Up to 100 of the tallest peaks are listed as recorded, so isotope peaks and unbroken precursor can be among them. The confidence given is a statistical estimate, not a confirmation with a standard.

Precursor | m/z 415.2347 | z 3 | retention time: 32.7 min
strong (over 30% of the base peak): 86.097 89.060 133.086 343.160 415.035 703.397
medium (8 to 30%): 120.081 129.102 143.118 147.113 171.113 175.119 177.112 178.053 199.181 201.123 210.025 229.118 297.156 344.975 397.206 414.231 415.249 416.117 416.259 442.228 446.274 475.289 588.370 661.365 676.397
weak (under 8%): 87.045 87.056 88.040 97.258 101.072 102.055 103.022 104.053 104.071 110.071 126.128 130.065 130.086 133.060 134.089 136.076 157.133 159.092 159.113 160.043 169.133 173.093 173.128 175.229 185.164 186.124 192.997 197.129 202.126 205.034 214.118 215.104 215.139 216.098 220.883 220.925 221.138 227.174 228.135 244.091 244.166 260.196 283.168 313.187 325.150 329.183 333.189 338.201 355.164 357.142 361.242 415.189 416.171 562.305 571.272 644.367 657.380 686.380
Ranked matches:
1) VEGGVVDLNTLK, 99%
PTMs: none
Calculated mass: 1242.6820 Da
Explained intensity: 33%
Bonds covered: 9 of 11
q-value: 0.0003
Neutral mass: 1242.682 Da
Stretches of unproven order: V1-E2
Peak identities: y1 +K at 147.113; y2 +L at 260.196; y3 +T at 361.242; y4 +N at 475.289; y5 +L at 588.370; y6 +D at 703.397; b2 +VE at 229.118; b4 +GG at 343.160; b5 +V at 442.228; y1-H2O at 129.102; y1-NH3 at 130.086; b4-H2O at 325.150; a2 at 201.123; a5 at 414.231; int GGV at 214.118; int EGG at 244.091; int GGVV at 313.187; int LNT at 329.183; immonium L/I at 86.097; immonium N at 87.056; immonium D at 88.040; immonium E at 102.055; a2 isotope at 202.126

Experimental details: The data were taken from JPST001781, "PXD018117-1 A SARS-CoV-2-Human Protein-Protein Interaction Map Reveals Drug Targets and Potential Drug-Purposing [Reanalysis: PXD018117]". Protein cleavage by trypsin. Tandem mass spectra were obtained on Q Exactive Plus.